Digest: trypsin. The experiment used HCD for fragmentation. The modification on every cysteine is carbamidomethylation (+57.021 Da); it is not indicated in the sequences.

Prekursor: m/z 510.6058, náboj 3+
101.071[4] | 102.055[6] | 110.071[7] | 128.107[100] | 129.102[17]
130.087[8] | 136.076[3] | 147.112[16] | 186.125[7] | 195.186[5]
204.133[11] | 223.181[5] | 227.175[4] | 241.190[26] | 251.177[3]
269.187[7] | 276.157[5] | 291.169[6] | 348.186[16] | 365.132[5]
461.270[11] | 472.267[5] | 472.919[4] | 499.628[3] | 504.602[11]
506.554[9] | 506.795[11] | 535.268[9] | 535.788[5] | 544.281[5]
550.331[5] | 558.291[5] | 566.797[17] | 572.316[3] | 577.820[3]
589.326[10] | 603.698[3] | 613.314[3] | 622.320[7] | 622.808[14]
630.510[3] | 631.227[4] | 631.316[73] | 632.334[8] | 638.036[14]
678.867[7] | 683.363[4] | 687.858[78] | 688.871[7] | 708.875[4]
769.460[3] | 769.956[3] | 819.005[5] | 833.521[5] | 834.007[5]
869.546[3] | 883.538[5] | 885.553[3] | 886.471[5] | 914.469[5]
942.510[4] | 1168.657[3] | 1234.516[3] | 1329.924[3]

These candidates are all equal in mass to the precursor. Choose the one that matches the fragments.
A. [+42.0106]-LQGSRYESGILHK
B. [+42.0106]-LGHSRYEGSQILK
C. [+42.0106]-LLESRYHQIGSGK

Pick C, [+42.0106]-LLESRYHQIGSGK. Matched fragment ions of the b and y series: 2 for A, 3 for B and 11 for C.

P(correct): 99%
Explained peaks: 147.112 y1, 204.133 y2, 291.169 y3, 348.186 y4, 461.270 y5, 589.326 y6, 566.797 y10++, 631.316 y11++, 687.858 y12++, 269.187 b2, 535.268 b8++, 129.102 y1-H2O, 130.087 y1-NH3, 186.125 y2-H2O, 622.808 y11-NH3++, 251.177 b2-H2O, 128.107 a1, 241.190 a2, 504.602 precursor-H2O+++, 101.071 immonium Q, 102.055 immonium E, 110.071 immonium H, 136.076 immonium Y